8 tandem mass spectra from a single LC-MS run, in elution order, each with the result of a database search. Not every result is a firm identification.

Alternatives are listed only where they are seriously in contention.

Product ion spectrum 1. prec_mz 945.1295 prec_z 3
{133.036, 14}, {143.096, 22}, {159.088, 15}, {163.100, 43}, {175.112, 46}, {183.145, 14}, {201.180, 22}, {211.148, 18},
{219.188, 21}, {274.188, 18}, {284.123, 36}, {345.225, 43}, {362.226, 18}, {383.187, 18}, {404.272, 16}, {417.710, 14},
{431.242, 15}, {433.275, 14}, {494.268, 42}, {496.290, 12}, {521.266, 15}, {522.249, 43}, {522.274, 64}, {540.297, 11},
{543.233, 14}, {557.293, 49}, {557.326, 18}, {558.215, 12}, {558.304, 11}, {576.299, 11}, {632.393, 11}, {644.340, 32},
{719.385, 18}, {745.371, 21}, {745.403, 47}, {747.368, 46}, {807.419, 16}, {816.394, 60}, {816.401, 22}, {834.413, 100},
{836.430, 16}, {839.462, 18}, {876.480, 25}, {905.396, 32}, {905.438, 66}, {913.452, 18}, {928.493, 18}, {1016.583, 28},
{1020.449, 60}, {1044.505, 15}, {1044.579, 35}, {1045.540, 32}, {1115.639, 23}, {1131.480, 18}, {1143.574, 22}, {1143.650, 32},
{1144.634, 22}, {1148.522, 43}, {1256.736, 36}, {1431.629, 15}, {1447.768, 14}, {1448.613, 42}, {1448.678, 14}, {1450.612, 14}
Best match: (+304.21)-GC(+57.02)PQSPLVIEGNEQN(+0.98)C(+57.02)TSPDAVR 0.90
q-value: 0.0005
Fragment annotation: b5 at 834.41 | b2 at 522.27 | y9 at 1020.45 | b4 at 747.37 | y10 at 1148.52 | y3 at 345.23 | y13 at 1448.61 | a2 at 494.27 | int(PDA) at 284.12 | y6 at 644.34 | b5-H2O at 816.40 | y7 at 745.37 | y10-NH3 at 1131.48 | y2 at 274.19 | a4 at 719.39 | b6-H2O at 913.45

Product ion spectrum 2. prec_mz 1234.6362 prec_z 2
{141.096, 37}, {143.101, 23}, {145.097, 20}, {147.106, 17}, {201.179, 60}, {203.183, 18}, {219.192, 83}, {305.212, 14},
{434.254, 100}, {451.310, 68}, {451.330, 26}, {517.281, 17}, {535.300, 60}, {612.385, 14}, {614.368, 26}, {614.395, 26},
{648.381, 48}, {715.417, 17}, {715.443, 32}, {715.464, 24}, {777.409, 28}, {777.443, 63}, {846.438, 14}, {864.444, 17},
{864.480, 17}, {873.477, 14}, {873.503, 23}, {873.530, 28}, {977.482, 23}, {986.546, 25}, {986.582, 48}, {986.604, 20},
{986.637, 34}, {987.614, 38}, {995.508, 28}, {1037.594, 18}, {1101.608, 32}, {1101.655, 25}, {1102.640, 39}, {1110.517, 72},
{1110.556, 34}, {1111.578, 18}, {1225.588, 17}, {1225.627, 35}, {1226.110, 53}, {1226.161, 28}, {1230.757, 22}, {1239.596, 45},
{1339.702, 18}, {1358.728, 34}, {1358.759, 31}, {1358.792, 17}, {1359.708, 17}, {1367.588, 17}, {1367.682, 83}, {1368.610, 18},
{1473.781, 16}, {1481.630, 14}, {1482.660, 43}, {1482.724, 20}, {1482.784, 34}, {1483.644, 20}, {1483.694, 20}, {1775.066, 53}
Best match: (+304.21)-ETIESMDEQN(+0.98)LSATYK(+304.21) 0.98
Fragment annotation: b1 at 434.25 | b7 at 1110.52 | y1 at 451.31 | b4 at 777.44 | b2 at 535.30 | precursor-NH3++ at 1226.11 | y6 at 986.58 | b3 at 648.38 | b8 at 1239.60 | b10 at 1482.66 | precursor-H2O++ at 1225.63 | y9 at 1358.73 | y7 at 1101.61 | b6 at 995.51 | y5 at 873.50 | b6-H2O at 977.48 | y3 at 715.42 | b5-H2O at 846.44 | whole tag at 305.21

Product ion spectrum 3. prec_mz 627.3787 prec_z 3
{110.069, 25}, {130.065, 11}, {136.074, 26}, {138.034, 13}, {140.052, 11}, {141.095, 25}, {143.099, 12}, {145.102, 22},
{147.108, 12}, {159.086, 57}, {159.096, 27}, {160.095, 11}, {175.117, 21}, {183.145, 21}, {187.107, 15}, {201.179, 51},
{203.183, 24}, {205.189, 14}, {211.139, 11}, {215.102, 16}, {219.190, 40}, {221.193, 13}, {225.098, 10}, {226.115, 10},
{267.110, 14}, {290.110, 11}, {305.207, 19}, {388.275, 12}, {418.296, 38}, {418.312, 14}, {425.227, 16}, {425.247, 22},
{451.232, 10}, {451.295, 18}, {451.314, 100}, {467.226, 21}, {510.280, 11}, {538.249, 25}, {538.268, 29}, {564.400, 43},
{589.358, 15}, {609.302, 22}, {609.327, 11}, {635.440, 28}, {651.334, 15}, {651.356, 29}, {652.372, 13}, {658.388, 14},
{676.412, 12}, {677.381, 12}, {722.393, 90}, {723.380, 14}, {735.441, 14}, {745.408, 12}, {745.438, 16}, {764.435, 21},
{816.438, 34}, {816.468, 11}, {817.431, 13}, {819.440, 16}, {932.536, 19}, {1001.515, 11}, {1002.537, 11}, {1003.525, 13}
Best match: LSHEALAPLVDVALK(+304.21) 0.99
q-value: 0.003
Fragment annotation: y1 at 451.31 | b7 at 722.39 | y2 at 564.40 | b5 at 538.27 | b6 at 651.36 | y3 at 635.44 | imm H at 110.07 | b4 at 467.23 | b9 at 932.54 | b8 at 819.44 | int(HEAL) at 451.23

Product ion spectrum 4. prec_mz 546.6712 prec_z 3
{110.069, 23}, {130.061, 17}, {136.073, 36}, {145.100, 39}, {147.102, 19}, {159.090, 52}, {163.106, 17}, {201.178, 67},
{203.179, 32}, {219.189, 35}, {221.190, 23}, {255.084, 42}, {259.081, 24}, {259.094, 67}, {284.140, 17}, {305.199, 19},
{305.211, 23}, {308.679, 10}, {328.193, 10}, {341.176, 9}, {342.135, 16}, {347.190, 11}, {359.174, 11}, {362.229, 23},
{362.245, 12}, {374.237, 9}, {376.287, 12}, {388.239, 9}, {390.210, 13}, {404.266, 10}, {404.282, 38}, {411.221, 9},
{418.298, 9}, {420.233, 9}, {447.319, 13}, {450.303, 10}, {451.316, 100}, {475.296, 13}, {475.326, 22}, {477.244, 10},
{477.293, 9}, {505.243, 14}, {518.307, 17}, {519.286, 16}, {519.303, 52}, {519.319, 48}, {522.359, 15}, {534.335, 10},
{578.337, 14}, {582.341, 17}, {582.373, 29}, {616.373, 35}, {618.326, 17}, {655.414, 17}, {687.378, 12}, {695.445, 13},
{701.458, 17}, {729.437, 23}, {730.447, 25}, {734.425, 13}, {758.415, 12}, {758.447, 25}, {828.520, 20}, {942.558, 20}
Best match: (+304.21)-VDPLVNLMK(+304.21) at M+1 0.98
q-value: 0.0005
Fragment annotation: y1 at 451.32 | b2 at 519.30 | b1 at 404.28 | b4 isotope at 730.45 | b4 at 729.44 | whole tag at 305.21 | b6 at 942.56 | b5 at 828.52 | y3 at 695.45 | a1 at 376.29

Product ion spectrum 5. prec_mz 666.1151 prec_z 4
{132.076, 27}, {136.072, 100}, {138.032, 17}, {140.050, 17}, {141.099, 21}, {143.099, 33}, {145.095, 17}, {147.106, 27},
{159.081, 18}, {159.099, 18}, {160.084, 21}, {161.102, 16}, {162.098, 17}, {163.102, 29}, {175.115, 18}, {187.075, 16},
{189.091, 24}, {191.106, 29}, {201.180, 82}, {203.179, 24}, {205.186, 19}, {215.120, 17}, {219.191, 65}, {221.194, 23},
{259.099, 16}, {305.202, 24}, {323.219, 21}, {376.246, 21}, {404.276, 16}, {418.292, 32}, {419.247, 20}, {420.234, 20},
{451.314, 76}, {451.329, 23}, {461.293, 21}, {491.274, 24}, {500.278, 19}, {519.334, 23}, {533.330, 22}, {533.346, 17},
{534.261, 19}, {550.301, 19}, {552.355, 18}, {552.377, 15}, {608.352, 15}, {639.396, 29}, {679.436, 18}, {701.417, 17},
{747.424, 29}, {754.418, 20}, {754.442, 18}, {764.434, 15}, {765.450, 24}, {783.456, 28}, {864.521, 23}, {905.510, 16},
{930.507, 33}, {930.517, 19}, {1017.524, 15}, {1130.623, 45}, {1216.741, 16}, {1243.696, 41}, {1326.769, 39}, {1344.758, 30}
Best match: (+304.21)-AWRPN(+0.98)SLITLSAEYDSTK(+304.21) 0.95
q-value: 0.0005
Fragment annotation: imm Y at 136.07 | y1 at 451.31 | b7 at 1130.62 | b8 at 1243.70 | b9-H2O at 1326.77 | b5 at 930.51 | b9 at 1344.76 | y3 at 639.40 | b1 at 376.25 | y4 at 754.42 | b6-H2O++ at 500.28 | y2 at 552.36 | b3-NH3 at 701.42 | b11-NH3++ at 764.43 | b6 at 1017.52

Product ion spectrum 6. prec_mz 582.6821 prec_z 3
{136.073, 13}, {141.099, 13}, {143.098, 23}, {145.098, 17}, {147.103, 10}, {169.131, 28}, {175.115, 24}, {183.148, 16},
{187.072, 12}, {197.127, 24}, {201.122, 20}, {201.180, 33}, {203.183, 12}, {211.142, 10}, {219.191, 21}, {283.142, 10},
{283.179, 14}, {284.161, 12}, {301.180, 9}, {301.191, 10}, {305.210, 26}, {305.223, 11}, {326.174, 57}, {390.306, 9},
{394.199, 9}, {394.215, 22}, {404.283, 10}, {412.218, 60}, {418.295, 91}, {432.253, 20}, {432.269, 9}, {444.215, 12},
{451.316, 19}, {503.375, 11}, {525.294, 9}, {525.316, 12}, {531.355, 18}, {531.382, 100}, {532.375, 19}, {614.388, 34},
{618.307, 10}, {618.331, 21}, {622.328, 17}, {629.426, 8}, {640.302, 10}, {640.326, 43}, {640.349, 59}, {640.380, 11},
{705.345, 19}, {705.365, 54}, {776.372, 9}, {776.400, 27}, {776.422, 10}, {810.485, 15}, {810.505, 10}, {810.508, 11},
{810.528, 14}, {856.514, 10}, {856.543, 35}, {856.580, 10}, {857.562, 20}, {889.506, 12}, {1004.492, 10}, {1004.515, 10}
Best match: (+304.21)-ILPLDLASGEGSLR at M+1 0.99
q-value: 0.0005
Fragment annotation: b2 at 531.38 | b1 at 418.30 | b5 at 856.54 | y8 at 776.40 | whole tag at 305.21 | y6 at 618.33 | y4 at 432.25 | y7 at 705.35 | y10 at 1004.49 | a1 at 390.31

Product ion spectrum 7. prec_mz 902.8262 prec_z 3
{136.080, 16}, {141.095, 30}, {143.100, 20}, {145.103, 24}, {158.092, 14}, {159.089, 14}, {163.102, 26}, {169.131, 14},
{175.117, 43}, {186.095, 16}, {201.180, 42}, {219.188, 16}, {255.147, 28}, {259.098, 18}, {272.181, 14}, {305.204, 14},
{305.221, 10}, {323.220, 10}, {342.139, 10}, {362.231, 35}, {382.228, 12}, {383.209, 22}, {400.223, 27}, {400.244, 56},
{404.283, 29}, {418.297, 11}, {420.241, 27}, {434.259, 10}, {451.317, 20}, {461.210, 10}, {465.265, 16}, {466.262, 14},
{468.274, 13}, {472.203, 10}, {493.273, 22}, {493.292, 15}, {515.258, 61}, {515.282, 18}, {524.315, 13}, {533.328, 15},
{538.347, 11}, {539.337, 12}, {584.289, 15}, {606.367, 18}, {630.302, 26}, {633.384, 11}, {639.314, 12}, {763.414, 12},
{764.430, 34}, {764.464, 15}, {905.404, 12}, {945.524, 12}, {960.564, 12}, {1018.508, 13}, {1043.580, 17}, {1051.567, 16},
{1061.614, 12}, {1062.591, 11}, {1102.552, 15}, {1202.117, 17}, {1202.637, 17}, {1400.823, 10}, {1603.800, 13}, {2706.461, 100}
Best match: (+304.21)-GMLTGPVTILNWSFVRN(+0.98)DQPR 0.70; (+304.21)-GMLTGPVTILNWSFVRNDQPR at M+1 0.15
Deamidation and a 13C precursor both add about 1 Da.
Fragment annotation, taking the likeliest candidate: y4 at 515.26 | y1 at 175.12 | b1 at 362.23 | b5 at 764.43 | y2-NH3 at 255.15 | y3 at 400.22 | y3-NH3 at 383.21 | b2 at 493.27 | b3 at 606.37 | b8-H2O at 1043.58 | imm W at 159.09 | y1-NH3 at 158.09 | b7 at 960.56 | b8 at 1061.61

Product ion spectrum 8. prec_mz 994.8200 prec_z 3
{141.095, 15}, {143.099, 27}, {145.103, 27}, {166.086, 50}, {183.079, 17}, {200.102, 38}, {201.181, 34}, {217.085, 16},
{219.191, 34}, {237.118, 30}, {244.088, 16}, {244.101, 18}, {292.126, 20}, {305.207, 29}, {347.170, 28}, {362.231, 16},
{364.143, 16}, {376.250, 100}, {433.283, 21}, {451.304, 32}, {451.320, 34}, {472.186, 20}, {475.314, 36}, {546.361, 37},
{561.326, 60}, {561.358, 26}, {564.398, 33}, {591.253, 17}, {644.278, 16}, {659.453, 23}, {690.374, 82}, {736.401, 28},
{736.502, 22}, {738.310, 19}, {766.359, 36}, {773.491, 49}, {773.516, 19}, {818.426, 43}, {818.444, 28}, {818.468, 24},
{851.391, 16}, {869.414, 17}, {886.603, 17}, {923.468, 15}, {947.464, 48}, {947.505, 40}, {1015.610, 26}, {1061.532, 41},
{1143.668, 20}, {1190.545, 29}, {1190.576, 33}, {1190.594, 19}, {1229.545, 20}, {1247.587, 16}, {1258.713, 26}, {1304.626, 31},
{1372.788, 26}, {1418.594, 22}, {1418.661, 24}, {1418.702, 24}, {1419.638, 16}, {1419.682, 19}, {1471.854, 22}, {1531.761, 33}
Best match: (+304.21)-AGQEQENEGGNIFSGFTSEFLAQAF 0.90
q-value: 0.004; Specificity: one end was not made by the enzyme
Fragment annotation: b1 at 376.25 | b4 at 690.37 | b3 at 561.33 | y1 at 166.09 | b6 at 947.46 | b5 at 818.43 | b7 at 1061.53 | b10 at 1304.63 | b8 at 1190.55 | y3-H2O at 347.17 | b11 at 1418.66 | b9 at 1247.59

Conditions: Sample species: Arachis hypogaea. Proteolysis was carried out with trypsin. Acquisition instrument: TripleTOF 5600.